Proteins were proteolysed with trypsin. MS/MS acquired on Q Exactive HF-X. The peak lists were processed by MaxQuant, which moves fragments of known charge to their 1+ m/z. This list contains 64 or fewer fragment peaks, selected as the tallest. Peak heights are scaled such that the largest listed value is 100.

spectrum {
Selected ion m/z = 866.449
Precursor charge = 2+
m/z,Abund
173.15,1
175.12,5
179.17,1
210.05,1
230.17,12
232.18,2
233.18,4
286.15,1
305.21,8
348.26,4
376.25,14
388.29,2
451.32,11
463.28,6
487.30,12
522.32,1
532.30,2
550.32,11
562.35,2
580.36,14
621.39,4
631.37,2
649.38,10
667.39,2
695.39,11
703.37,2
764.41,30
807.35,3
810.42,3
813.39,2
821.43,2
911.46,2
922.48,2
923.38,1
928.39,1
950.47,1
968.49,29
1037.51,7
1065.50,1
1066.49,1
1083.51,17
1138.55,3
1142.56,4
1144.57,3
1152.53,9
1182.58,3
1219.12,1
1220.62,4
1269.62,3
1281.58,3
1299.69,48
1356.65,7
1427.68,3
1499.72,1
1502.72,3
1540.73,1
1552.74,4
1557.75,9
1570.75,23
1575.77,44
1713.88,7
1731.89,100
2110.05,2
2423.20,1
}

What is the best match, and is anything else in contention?
  (+304.21)-ASSVN(+0.98)GTDDEK(+304.21) - almost certain

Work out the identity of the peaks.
{"tag ion": 305.21, "a1+": 348.26, "b1+": 376.25, "y1+": 451.32, "b2+": 463.28, "a3+": 522.32, "b3-H2O+": 532.30, "b3+": 550.32, "y2-H2O+": 562.35, "y2+": 580.36, "a4+": 621.39, "b4-H2O+": 631.37, "b4+": 649.38, "y3+": 695.39, "b5+": 764.41, "y4+": 810.42, "b6+": 821.43, "y5+": 911.46, "b7+": 922.48, "y6-H2O+": 950.47, "y6+": 968.49, "b8+": 1037.51, "y7-H2O+": 1065.50, "y7-NH3+": 1066.49, "y7+": 1083.51, "b9+": 1152.53, "y8+": 1182.58, "y9+": 1269.62, "b10+": 1281.58, "y10+": 1356.65, "precursor+": 1731.89}